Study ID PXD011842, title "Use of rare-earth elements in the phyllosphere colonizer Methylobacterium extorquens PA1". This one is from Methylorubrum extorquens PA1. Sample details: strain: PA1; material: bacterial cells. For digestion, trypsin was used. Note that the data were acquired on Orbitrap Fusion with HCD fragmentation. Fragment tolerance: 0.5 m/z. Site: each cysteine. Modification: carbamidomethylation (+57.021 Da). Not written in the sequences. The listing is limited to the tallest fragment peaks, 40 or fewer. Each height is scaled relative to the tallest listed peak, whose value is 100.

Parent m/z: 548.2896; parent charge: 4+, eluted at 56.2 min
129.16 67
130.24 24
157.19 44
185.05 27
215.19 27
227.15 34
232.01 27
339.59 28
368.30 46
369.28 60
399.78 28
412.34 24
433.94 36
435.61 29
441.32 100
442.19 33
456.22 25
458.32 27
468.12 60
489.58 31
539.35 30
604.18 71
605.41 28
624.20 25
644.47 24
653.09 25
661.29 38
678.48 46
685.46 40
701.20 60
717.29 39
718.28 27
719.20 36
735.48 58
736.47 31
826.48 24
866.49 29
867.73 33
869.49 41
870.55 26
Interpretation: ALKVGDGLDPETQMGPLVHGR
Match probability: 0.99
Theoretical neutral mass: 2189.1263 Da | Error: +1.4 ppm | Intensity explained: 41% | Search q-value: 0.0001 | Precursor neutral mass: 2189.129 Da | Residues the ladder does not order: A1-V4, G5-L8, P10-Q13, P16-V18, H19-R21
Labelled peaks:
| m/z | ion |
|---|---|
| 185.05 | b2 or y3++ |
| 215.19 | y2-NH3 |
| 368.30 | y7++ |
| 369.28 | y3 |
| 412.34 | b4 |
| 433.94 | y8++ |
| 441.32 | y12+++ or a5 |
| 661.29 | y12++ |
| 678.48 | y6 |
| 719.20 | y13++ |
| 735.48 | y7 |
| 736.47 | y7 M+1 |
| 866.49 | y8 |
| 869.49 | b9 |
| 870.55 | b9 M+1 |